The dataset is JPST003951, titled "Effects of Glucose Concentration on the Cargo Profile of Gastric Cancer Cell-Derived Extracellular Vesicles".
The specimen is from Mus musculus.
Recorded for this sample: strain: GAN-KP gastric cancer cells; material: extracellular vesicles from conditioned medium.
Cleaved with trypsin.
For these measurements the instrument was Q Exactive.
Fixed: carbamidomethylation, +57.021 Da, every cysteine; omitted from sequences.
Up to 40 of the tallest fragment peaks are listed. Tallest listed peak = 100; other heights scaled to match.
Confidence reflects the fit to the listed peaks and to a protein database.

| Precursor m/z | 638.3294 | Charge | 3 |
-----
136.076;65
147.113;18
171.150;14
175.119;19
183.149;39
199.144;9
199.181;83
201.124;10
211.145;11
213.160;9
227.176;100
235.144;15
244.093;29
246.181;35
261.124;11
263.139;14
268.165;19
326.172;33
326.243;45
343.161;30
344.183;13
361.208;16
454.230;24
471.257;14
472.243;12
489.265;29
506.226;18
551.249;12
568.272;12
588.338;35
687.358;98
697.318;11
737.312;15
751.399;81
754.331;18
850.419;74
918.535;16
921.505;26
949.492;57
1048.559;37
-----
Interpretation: (-17.03)-QAIPLDQNEGIYVQDVK (strong)
PTMs: cyclisation to pyroglutamate on the N-terminus
Formula: C85H133N21O29
Intensity explained: 40%
Bond coverage: 7 of 16
Species: Mus musculus
Precursor neutral mass: 1911.966 Da
Labelled peaks: y(1)+ 147.113; y(2)+ 246.181; y(3)+ 361.208; y(4)+ 489.265; y(5)+ 588.338; y(6)+ 751.399; y(8)+ 921.505; y(3)-NH3+ 344.183; y(4)-H2O+ 471.257; y(4)-NH3+ 472.243; a(3)+ 268.165; internal PLD 326.172; internal VQD 343.161; internal PLDQ 454.230; internal YVQD 506.226; internal PLDQN 568.272; internal PLDQNE 697.318; imm Y 136.076